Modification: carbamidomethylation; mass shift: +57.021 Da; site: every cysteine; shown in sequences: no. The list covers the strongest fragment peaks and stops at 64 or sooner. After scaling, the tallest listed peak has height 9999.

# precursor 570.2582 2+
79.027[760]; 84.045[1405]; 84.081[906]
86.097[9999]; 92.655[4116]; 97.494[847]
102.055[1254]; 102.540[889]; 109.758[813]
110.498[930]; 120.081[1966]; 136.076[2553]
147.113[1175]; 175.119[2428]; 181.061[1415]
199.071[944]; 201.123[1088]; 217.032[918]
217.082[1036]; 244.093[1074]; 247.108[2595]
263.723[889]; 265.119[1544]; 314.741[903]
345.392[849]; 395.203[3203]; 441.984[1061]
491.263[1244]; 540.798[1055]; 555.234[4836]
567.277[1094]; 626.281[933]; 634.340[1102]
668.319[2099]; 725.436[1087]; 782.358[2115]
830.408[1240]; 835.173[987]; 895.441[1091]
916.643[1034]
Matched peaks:
ion	m/z
y1	175.119
y3	395.203
y4	555.234
y5	668.319
y6	782.358
y7	895.441
b5-H2O	567.277
a1	102.055
a2	217.082
E-H2O immonium	84.045
L/I immonium	86.097
Y immonium	136.076
Candidate peptides:
#1 EDLNLCGYR (highly likely)
Calculated mass: 1138.5077 Da
Error: -5.1 ppm
Bond coverage: 6 of 8
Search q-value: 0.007
Protein match: Twinfilin-1 (TWF1, A0A671YCK4)
Species: Sparus aurata
Residues the ladder does not order: E1-D2, G7-Y8

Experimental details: The sample analysed here came from Sparus aurata. enzyme=trypsin. Source instrument: Q Exactive.